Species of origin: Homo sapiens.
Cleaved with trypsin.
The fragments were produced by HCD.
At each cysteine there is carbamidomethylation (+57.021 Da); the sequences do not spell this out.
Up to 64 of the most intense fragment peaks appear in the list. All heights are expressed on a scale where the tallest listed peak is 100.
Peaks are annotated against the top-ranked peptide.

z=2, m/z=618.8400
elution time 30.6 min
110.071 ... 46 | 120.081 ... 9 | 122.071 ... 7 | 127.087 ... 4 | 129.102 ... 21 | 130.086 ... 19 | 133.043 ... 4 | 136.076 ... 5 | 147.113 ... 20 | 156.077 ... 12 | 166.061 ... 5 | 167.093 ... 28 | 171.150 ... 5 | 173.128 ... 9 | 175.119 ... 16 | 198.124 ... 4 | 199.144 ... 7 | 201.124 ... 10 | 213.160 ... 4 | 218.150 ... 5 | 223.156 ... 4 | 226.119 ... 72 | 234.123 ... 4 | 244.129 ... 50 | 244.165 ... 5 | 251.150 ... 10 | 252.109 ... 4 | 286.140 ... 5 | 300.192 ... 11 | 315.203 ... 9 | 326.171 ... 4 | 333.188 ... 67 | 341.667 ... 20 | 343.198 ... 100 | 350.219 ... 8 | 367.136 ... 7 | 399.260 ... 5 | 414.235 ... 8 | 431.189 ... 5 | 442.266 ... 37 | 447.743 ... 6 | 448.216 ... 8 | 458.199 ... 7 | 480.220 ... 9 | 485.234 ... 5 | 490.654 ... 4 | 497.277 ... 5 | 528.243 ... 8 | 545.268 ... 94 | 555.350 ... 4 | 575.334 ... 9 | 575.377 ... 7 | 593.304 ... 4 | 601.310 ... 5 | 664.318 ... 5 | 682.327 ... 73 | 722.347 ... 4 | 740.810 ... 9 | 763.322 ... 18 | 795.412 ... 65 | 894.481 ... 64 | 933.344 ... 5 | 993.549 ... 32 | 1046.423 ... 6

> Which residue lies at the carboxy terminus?
That is arginine (R).

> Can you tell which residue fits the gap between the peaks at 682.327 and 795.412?
The observed gap, 113.085, agrees with the residue mass of leucine or isoleucine (L/I), 113.084.

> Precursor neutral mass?
Computed: 1235.665 Da. Method: (m/z − 1.00728) × 2.

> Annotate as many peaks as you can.
175.119: y1 +R; 333.188: y3 +TG; 448.216: y4 +D; 545.268: y5 +P; 682.327: y6 +H; 341.667: y6²⁺; 795.412: y7 +I; 894.481: y8 +V; 447.743: y8²⁺; 993.549: y9 +V; 497.277: y9²⁺; 244.129: b2 +(carb)-SI; 343.198: b3 +V; 442.266: b4 +V; 555.350: b5 +I; 431.189: y4-NH3; 528.243: y5-NH3; 664.318: y6-H2O; 226.119: b2-H2O; 315.203: a3; 171.150: internal VV-CO; 199.144: internal VV; 213.160: internal IV; 223.156: internal IH-CO; 251.150: internal IH; 350.219: internal VIH; 110.071: imm H

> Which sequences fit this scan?
(carb)-SIVVIHPDTGR
Match probability: 99%